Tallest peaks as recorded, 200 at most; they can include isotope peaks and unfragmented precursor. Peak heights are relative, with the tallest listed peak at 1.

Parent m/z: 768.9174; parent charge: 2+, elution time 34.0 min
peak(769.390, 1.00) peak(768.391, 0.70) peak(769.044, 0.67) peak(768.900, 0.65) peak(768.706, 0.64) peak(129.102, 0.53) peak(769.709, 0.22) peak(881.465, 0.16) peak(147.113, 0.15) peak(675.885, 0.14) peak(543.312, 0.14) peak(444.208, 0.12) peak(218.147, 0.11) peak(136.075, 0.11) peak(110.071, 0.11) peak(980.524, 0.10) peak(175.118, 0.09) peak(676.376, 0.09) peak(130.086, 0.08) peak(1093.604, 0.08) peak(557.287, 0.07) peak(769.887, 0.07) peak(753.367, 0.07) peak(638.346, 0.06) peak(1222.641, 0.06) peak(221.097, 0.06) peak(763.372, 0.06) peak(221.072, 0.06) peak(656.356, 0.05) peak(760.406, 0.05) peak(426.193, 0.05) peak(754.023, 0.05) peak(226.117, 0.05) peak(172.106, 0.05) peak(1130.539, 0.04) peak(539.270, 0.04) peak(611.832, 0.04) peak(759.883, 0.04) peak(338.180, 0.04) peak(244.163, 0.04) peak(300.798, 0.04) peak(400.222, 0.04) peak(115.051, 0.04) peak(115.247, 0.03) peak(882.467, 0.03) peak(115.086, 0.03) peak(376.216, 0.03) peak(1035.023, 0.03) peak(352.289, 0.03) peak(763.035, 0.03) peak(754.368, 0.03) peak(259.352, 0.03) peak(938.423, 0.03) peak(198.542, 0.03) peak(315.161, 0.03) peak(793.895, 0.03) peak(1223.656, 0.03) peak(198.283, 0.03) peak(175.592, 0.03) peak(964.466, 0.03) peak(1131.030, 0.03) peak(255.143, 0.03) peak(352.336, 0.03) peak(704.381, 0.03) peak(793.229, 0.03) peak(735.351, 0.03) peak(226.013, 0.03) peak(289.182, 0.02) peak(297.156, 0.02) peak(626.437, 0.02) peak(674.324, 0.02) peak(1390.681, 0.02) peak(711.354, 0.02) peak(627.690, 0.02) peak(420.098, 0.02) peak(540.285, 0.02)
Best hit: ADKELVKDVYSAAK, probability 0.99
Elemental formula: C68H113N17O23
Error: +0.5 ppm
Intensity explained: 29%
Backbone bonds with an ion: 12 of 13
Species: Homo sapiens
Neutral mass: 1535.820 Da
Order taken from the database: A1-D2
Peak assignments: y1-H2O (129.102), y8 (881.465), y1 (147.113), y12++ (675.885), b4 (444.208), y2 (218.147), imm. Y (136.075), y9 (980.524), y1-NH3 (130.086), y10 (1093.604), b5 (557.287), y7 (753.367), y6 (638.346), y11 (1222.641), b6 (656.356), precursor-NH3++ (760.406), b4-H2O (426.193), y5 (539.270), y11++ (611.832), y8 isotope (882.467), y4 (376.216), y7 isotope (754.368), b3 (315.161), y7-H2O (735.351), y3 (289.182), b3-H2O (297.156), b13 (1390.681)

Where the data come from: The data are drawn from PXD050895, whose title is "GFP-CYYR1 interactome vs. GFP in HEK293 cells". The sample analysed here came from Homo sapiens. Recorded for this sample: strain: HEK293; material: cell lysate; extract: GFP-Trap affinity pull-down. enzyme=trypsin. Acquisition details: instrument Q Exactive HF-X, fragmentation HCD.